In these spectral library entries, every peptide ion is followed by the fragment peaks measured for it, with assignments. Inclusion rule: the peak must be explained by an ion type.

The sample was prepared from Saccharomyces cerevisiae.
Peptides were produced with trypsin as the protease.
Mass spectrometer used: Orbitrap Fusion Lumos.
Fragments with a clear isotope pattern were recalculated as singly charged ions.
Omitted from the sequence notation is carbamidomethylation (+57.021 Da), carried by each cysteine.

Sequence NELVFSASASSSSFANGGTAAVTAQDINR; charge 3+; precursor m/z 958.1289
[
216.098 / 11.0 <a2>
226.082 / 9.0 <b2-H2O>
228.135 / 9.5 <int(IN)>
244.093 / 48.9 <b2>
244.129 / 7.2 <int(TAA)>
289.163 / 9.9 <y2>
315.130 / 5.8 <int(AQD)>
329.181 / 6.5 <a3>
333.156 / 10.7 <int(FAN)>
339.165 / 6.0 <b3-H2O>
340.152 / 5.2 <b3-NH3>
343.162 / 5.6 <int(DIN)>
357.178 / 75.4 <b3>
402.247 / 22.4 <y3>
456.247 / 25.2 <b4>
517.276 / 13.7 <y4>
628.308 / 7.3 <y5-NH3>
645.333 / 22.8 <y5>
716.371 / 42.7 <y6>
817.418 / 100.0 <y7>
848.425 / 7.4 <b8>
898.476 / 10.7 <y8-H2O>
916.488 / 86.5 <y8>
919.459 / 6.9 <b9>
987.525 / 64.2 <y9>
1058.563 / 49.1 <y10>
1159.613 / 13.5 <y11>
1216.632 / 17.4 <y12>
1255.637 / 7.8 <y13-H2O>
1273.658 / 22.0 <y13>
1387.698 / 28.1 <y14>
1440.719 / 7.1 <y15-H2O>
1458.732 / 14.3 <y15>
]
Posterior probability: 99%

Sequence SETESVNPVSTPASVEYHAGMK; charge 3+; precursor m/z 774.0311
[
189.087 / 12.9 <a2>
217.082 / 19.1 <b2>
260.107 / 35.5 <int(AGM)>
300.119 / 11.9 <b3-H2O>
311.172 / 8.2 <int(VNP)>
318.130 / 10.0 <b3>
406.213 / 5.6 <y4>
429.164 / 6.5 <b4-H2O>
516.198 / 5.6 <b5-H2O>
543.273 / 9.8 <y5>
595.286 / 8.5 <y11^2+>
706.338 / 12.4 <y6>
729.310 / 5.6 <b7-H2O>
835.377 / 7.8 <y7>
934.449 / 7.6 <y8>
935.447 / 7.7 <y8 isotope>
949.438 / 34.6 <b18-NH3^2+>
1021.484 / 13.7 <y9>
1092.519 / 11.7 <y10>
1114.480 / 9.8 <b11-NH3>
1189.569 / 100.0 <y11>
1290.611 / 10.9 <y12>
1377.650 / 46.7 <y13>
1573.765 / 32.2 <y15>
]
Posterior probability: 99%

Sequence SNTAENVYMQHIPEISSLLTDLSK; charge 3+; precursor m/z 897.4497
[
185.056 / 3.0 <b2-NH3>
202.082 / 14.0 <b2>
234.145 / 4.0 <y2>
285.120 / 11.5 <b3-H2O>
303.130 / 7.8 <b3>
312.156 / 3.6 <int(EIS-H2O)>
330.167 / 3.1 <int(EIS)>
347.229 / 3.5 <y3>
356.158 / 4.9 <b4-H2O>
374.169 / 2.0 <b4>
379.209 / 2.0 <int(QHI)>
397.165 / 3.0 <int(MQH)>
443.251 / 3.1 <int(LLTD)>
462.257 / 2.3 <y4>
485.200 / 2.6 <b5-H2O>
560.230 / 6.8 <int(YMQH)>
563.303 / 5.9 <y5>
676.390 / 6.8 <y6>
699.299 / 3.2 <b7-NH3>
716.321 / 2.7 <b7>
789.473 / 3.7 <y7>
876.502 / 4.3 <y8>
1076.624 / 5.8 <y10>
1284.707 / 3.8 <y12-H2O>
1302.718 / 100.0 <y12>
1415.805 / 10.0 <y13>
1552.858 / 5.4 <y14>
1975.020 / 7.7 <y17>
2188.135 / 7.9 <y19>
2317.184 / 9.2 <y20>
2388.213 / 9.4 <y21>
]
Posterior probability: 99%